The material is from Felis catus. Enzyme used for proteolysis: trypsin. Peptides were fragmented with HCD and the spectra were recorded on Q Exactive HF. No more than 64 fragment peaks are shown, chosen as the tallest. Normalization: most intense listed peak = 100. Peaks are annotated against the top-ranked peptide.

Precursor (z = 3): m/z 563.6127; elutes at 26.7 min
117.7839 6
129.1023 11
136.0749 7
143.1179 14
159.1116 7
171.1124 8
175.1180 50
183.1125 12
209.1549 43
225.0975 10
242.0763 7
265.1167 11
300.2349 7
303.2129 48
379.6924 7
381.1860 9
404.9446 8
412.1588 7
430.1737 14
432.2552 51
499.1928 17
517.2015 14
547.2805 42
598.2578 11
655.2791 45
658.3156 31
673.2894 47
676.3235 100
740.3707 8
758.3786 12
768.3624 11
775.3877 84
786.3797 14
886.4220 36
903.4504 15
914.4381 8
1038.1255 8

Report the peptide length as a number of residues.
14 residues in total.

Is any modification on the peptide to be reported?
No.

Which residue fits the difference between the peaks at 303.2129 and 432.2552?
Subtraction gives 129.0423, which matches the residue mass of glutamate (E) (129.0426).

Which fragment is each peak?
- 136.07: imm Y
- 143.12: int GI-CO
- 171.11: int GI
- 175.12: y(1)
- 225.10: int HS
- 265.12: a(2)
- 303.21: y(2)
- 381.19: int HSVG
- 412.16: b(3)-H2O
- 430.17: b(3)
- 432.26: y(3)
- 499.19: b(4)-H2O
- 517.20: b(4)
- 547.28: y(4)
- 598.26: b(5)-H2O
- 655.28: b(6)-H2O
- 658.32: y(5)-H2O
- 673.29: b(6)
- 676.32: y(5)
- 758.38: a(7)
- 768.36: b(7)-H2O
- 775.39: y(6)
- 786.38: b(7)
- 886.42: y(7)-NH3
- 903.45: y(7)
- 914.44: b(8)

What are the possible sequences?
EYHSVGIQVEDEKR - almost certain

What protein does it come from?
DLG associated protein 2 (DLGAP2, A0ABI7VWY7), residues 795 to 808.

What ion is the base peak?
Peak at m/z 676.3235, assigned y(5): the last 5 residues (EDEKR), charge 1+.